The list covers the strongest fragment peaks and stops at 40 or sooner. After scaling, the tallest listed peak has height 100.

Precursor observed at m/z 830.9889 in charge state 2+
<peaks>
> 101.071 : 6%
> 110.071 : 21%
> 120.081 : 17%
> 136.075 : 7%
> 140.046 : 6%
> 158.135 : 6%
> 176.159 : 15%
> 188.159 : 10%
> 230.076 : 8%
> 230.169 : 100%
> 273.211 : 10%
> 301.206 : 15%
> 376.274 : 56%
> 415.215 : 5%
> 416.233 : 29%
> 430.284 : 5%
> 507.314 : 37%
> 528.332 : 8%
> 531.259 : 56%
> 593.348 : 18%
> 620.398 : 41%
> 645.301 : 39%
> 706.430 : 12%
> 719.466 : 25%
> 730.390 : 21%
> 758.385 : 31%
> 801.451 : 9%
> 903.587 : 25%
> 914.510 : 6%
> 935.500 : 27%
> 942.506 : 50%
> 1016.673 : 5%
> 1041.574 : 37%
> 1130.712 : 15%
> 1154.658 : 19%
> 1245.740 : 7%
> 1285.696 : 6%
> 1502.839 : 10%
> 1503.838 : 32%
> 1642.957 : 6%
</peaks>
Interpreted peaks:
| m/z | ion |
|---|---|
| 376.274 | y(1) +K[TMT6plex] |
| 507.314 | y(2) +M |
| 620.398 | y(3) +L |
| 719.466 | y(4) +V |
| 903.587 | y(6) +AL |
| 1016.673 | y(7) +I |
| 1130.712 | y(8) +N |
| 1245.740 | y(9) +D |
| 301.206 | b(1) +[TMT6plex]-A |
| 416.233 | b(2) +D |
| 531.259 | b(3) +D |
| 645.301 | b(4) +N |
| 758.385 | b(5) +I |
| 942.506 | b(7) +AL |
| 1041.574 | b(8) +V |
| 1154.658 | b(9) +L |
| 1285.696 | b(10) +M |
| 273.211 | a(1) |
| 730.390 | a(5) |
| 914.510 | a(7) |
| 230.076 | internal DN |
| 230.169 | intact tag |
Top candidate: [TMT6plex]-ADDNIALVLMK[TMT6plex], 0.99
Calculated monoisotopic mass: 1659.9635 Da; Intensity explained: 74%; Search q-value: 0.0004; Order taken from the database: A6-L7

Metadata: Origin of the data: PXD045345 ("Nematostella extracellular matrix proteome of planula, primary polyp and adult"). Species sampled: Nematostella vectensis. The sample: material: decellularized mesoglea (extracellular matrix). Cleavage enzyme: trypsin. Data acquired on Q Exactive.